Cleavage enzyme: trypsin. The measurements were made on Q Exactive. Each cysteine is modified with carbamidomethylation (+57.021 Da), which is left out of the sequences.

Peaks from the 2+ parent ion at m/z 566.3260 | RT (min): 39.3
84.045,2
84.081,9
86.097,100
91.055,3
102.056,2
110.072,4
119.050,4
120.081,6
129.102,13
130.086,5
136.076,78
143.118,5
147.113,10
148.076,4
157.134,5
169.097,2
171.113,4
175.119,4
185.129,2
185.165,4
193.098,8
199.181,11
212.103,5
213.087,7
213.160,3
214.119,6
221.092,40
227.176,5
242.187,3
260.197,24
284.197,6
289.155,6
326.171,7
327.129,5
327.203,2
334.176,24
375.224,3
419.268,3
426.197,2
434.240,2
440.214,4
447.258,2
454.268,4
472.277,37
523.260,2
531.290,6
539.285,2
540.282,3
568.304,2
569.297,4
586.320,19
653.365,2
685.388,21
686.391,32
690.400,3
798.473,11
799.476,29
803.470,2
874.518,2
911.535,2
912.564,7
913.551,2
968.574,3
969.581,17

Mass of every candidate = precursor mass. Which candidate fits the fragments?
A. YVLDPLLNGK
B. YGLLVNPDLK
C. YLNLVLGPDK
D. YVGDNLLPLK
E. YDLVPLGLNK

Answer: B, YGLLVNPDLK. b and y ions matched: 2 for A, 11 for B, 2 for C, 3 for D and 2 for E.

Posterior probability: 99%
Peak identities: 147.113 (y1) | 260.197 (y2) | 375.224 (y3) | 472.277 (y4) | 586.320 (y5) | 685.388 (y6) | 798.473 (y7) | 968.574 (y9) | 221.092 (b2) | 334.176 (b3) | 447.258 (b4) | 129.102 (y1-H2O) | 130.086 (y1-NH3) | 242.187 (y2-H2O) | 454.268 (y4-H2O) | 568.304 (y5-H2O) | 569.297 (y5-NH3) | 193.098 (a2) | 419.268 (a4) | 143.118 (internal-GL-CO) | 171.113 (internal-GL) | 185.165 (internal-LV-CO) | 199.181 (internal-LL-CO) | 212.103 (internal-NP) | 213.087 (internal-PD) | 213.160 (internal-LV) | 214.119 (internal-VN) | 227.176 (internal-LL) | 284.197 (internal-GLL) | 326.171 (internal-PDL) | 327.129 (internal-NPD) | 327.203 (internal-LVN) | 426.197 (internal-VNPD) | 440.214 (internal-NPDL) | 84.081 (imm. K-NH3) | 86.097 (imm. L/I) | 136.076 (imm. Y)